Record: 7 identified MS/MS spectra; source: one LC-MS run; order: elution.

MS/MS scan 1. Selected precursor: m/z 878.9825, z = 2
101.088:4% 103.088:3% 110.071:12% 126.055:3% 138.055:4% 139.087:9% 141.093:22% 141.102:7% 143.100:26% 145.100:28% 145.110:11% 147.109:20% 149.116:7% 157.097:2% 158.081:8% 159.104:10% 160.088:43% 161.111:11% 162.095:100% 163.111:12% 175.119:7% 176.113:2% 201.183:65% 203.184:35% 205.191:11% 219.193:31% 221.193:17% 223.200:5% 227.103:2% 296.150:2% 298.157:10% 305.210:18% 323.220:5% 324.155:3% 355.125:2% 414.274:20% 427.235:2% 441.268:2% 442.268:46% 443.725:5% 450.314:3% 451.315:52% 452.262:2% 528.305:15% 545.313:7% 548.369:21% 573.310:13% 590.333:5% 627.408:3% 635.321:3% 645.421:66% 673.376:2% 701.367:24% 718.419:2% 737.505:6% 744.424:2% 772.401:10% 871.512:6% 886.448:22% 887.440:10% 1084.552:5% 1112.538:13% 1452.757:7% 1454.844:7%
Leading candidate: [+304.2054]-HMQANPEPPK[+304.2054] (confidence 0.99)
Calculated mass: 1755.9551 Da | Error: -2.7 ppm | Intensity explained: 37% | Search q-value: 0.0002 | Residues whose order the peaks leave open: P6-E7
Ions assigned: 451.315 = y1, 548.369 = y2, 645.421 = y3, 871.512 = y5, 442.268 = b1, 573.310 = b2, 701.367 = b3, 772.401 = b4, 886.448 = b5, 443.725 = b5^2+, 1112.538 = b7, 627.408 = y3-18, 414.274 = a1, 545.313 = a2, 673.376 = a3, 324.155 = internal PEP, 110.071 = Imm-H, 305.210 = whole tag

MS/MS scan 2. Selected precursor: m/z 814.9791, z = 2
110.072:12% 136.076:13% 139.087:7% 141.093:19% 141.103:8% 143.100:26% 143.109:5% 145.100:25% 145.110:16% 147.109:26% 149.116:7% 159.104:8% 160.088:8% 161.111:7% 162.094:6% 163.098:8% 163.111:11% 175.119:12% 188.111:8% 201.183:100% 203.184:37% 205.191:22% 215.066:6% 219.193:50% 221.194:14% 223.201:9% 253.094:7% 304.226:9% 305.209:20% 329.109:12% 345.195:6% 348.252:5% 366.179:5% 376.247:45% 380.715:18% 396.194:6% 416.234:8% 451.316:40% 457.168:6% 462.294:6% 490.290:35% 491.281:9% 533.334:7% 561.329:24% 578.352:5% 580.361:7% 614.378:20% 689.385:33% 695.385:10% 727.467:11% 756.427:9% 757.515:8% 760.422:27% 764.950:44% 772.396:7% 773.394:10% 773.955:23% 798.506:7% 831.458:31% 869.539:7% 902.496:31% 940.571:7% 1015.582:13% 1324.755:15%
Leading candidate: [+304.2054]-ANAQAAALYK[+304.2054] (confidence 0.99)
Calculated mass: 1627.9507 Da | Error: -4.3 ppm | Intensity explained: 36% | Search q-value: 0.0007 | Residues whose order the peaks leave open: none
Ions assigned: 451.316 = y1, 614.378 = y2, 727.467 = y3, 798.506 = y4, 869.539 = y5, 940.571 = y6, 376.247 = b1, 490.290 = b2, 561.329 = b3, 689.385 = b4, 760.422 = b5, 831.458 = b6, 902.496 = b7, 1015.582 = b8, 348.252 = a1, 462.294 = a2, 533.334 = a3, 136.076 = Imm-Y, 305.209 = whole tag

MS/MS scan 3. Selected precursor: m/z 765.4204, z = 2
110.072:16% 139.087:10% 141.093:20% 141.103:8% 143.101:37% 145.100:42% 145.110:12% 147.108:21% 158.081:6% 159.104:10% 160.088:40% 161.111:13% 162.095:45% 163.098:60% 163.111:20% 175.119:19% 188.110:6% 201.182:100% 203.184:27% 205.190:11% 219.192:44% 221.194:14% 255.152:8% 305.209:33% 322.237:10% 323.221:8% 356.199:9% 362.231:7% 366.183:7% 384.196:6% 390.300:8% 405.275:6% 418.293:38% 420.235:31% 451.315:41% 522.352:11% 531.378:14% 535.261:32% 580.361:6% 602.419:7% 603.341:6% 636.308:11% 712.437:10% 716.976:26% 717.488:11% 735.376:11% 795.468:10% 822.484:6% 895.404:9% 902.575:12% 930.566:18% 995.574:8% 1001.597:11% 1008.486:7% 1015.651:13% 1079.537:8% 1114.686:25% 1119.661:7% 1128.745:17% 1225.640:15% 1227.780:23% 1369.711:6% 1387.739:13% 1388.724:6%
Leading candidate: [+304.2054]-DDTVC[+57.0215]LAK[+304.2054] (confidence 0.99)
Calculated mass: 1528.8381 Da | Error: -7.7 ppm | Intensity explained: 19% | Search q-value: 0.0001 | Residues whose order the peaks leave open: none
Ions assigned: 451.315 = y1, 522.352 = y2, 795.468 = y4, 995.574 = y6, 420.235 = b1, 535.261 = b2, 636.308 = b3, 735.376 = b4, 895.404 = b5, 1008.486 = b6, 1079.537 = b7, 305.209 = whole tag

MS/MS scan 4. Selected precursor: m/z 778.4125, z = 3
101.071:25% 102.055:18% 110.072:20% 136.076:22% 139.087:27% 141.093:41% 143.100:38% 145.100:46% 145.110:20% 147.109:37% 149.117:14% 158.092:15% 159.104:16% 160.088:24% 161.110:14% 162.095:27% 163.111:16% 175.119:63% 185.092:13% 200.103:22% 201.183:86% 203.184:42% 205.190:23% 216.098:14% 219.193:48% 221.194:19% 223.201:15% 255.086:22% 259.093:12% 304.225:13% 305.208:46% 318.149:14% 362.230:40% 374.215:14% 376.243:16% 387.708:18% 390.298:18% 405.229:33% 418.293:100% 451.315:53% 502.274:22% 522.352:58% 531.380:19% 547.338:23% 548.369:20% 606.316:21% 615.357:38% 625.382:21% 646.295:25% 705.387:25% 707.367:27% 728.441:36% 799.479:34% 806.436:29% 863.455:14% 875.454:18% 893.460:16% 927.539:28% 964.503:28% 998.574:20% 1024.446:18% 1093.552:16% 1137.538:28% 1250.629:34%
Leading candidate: [+304.2054]-GPM[+15.9949]VSAQESQAQAILQQAR (confidence 0.99)
Calculated mass: 2332.2112 Da | Error: +1.9 ppm | Intensity explained: 22% | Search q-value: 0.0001 | Residues whose order the peaks leave open: P2-V4, S5-A6, Q7-Q10, Q17-A18
Ions assigned: 175.119 = y1, 374.215 = y3, 502.274 = y4, 615.357 = y5, 728.441 = y6, 799.479 = y7, 927.539 = y8, 998.574 = y9, 362.230 = b1, 705.387 = b4, 863.455 = b6, 158.092 = y1-17, 101.071 = Imm-Q, 102.055 = Imm-E

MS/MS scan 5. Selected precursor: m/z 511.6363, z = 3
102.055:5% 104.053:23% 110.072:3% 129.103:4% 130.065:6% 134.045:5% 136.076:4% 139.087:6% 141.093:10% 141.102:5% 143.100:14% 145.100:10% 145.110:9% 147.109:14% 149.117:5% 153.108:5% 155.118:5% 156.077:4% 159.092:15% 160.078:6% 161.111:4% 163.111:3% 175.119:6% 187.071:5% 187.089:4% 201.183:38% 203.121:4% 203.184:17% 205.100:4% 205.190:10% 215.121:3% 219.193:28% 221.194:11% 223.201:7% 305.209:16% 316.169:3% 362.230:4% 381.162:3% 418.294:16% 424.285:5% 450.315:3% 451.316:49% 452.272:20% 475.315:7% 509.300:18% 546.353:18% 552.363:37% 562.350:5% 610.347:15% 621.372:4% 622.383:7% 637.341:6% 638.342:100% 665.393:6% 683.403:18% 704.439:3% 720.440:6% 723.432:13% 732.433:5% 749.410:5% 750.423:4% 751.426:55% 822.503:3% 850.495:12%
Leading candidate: [+304.2054]-FGELVMTK[+304.2054] (confidence 0.99)
Calculated mass: 1531.8894 Da | Error: -1.5 ppm | Intensity explained: 49% | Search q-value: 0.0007 | Residues whose order the peaks leave open: F1-G2
Ions assigned: 451.316 = y1, 552.363 = y2, 683.403 = y3, 509.300 = b2, 638.342 = b3, 751.426 = b4, 850.495 = b5, 665.393 = y3-18, 424.285 = a1, 610.347 = a3, 723.432 = a4, 822.503 = a5, 187.071 = internal GE, 102.055 = Imm-E, 104.053 = Imm-M, 305.209 = whole tag

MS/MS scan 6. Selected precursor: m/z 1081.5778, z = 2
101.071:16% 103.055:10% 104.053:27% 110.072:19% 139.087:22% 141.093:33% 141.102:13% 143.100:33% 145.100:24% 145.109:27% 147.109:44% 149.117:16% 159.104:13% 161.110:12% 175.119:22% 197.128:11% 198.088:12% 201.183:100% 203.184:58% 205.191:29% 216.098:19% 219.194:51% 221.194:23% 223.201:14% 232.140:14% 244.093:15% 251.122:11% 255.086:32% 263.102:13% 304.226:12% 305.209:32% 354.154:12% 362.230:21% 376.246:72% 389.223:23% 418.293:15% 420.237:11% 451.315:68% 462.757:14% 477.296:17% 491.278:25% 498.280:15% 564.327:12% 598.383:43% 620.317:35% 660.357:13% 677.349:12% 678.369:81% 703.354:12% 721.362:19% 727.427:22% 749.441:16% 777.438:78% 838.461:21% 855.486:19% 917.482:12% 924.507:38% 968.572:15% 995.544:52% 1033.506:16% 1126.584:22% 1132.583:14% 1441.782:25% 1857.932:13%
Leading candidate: [+304.2054]-GEETPVIVGSALC[+57.0215]ALEGR (confidence 0.90)
Calculated mass: 2161.1356 Da | Error: +2.5 ppm | Intensity explained: 13% | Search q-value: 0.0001 | Residues whose order the peaks leave open: P5-V6, G9-E16
Ions assigned: 175.119 = y1, 232.140 = y2, 1033.506 = y10, 1132.583 = y11, 1441.782 = y14, 362.230 = b1, 491.278 = b2, 620.317 = b3, 721.362 = b4, 917.482 = b6, 703.354 = b4-18

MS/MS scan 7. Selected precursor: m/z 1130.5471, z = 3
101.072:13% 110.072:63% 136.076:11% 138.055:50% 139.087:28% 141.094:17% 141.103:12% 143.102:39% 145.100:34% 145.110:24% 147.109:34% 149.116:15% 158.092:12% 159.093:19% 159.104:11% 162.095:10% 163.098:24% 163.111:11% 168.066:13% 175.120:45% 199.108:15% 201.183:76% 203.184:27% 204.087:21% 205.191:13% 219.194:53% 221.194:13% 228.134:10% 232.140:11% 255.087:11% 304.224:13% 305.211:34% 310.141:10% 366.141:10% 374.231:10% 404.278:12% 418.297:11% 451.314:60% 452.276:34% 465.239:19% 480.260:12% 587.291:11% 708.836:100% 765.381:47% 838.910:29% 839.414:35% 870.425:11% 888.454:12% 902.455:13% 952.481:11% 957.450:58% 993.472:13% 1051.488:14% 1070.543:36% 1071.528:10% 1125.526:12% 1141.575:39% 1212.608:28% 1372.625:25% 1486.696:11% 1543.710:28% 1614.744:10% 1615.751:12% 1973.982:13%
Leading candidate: [+304.2054]-FSTFDRDQDLFVQNC[+57.0215]AALSSGAFWFR (confidence 0.99)
Calculated mass: 3388.6242 Da | Error: -1.4 ppm | Intensity explained: 43% | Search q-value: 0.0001 | Residues whose order the peaks leave open: S2-D5, R6-D7, Q8-D9, S20-F25
Ions assigned: 175.120 = y1, 870.425 = y7, 957.450 = y8, 1070.543 = y9, 1141.575 = y10, 1212.608 = y11, 1372.625 = y12, 1486.696 = y13, 1614.744 = y14, 1973.982 = y17, 452.276 = b1, 902.455 = b5, 587.291 = b7^2+, 708.836 = b9^2+, 765.381 = b10^2+, 838.910 = b11^2+, 888.454 = b12^2+, 952.481 = b13^2+, 158.092 = y1-17, 101.072 = Imm-Q, 159.093 = Imm-W, 305.211 = whole tag, 839.414 = b11^2+ 13C, 1615.751 = y14 13C

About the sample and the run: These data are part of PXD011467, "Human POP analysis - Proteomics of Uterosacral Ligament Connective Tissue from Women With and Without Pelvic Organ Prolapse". Source species: Homo sapiens. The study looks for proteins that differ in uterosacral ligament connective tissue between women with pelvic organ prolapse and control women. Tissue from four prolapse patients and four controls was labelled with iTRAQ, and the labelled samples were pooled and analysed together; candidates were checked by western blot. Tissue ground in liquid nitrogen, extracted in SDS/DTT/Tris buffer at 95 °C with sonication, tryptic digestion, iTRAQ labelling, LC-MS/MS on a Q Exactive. Experimental condition: material: uterosacral ligament connective tissue. Cleavage enzyme: trypsin. The instrument was Q Exactive.